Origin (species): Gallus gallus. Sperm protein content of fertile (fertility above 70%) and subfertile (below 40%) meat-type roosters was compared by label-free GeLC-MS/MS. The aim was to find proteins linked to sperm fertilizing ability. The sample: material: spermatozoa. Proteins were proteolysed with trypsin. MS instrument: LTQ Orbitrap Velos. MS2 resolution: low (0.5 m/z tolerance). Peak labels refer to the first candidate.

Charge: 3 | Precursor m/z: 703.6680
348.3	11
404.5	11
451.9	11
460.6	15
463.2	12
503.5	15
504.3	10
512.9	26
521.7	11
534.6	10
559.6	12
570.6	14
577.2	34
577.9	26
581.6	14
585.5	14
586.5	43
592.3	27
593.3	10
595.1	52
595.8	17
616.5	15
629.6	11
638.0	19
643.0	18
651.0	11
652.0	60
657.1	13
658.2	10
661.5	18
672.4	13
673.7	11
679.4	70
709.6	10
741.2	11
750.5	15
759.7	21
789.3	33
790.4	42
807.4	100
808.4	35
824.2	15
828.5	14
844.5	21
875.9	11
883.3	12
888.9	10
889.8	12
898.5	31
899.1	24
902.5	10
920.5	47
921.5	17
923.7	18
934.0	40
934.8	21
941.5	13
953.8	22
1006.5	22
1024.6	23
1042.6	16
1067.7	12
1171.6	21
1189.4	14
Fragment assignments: 348.3 -> y4, 404.5 -> y8^2, 463.2 -> y5, 521.7 -> b9^2, 534.6 -> y10^2, 586.5 -> b10-H2O^2, 592.3 -> y6, 593.3 -> y6 iso1, 595.1 -> b10^2, 652.0 -> b11^2, 679.4 -> y7, 759.7 -> b13^2, 807.4 -> y8, 808.4 -> y8 iso1, 824.2 -> b14^2, 898.5 -> y16^2, 920.5 -> y9, 921.5 -> y9 iso1, 934.0 -> y17^2, 941.5 -> b8, 953.8 -> b17^2, 1042.6 -> b9, 1067.7 -> y10
Sequences that fit:
  ELAPRC(cam)N(deam)VTFLQSEDGSGK - 95%
Share of listed intensity explained: 50%
Cleavages seen: 11 of 18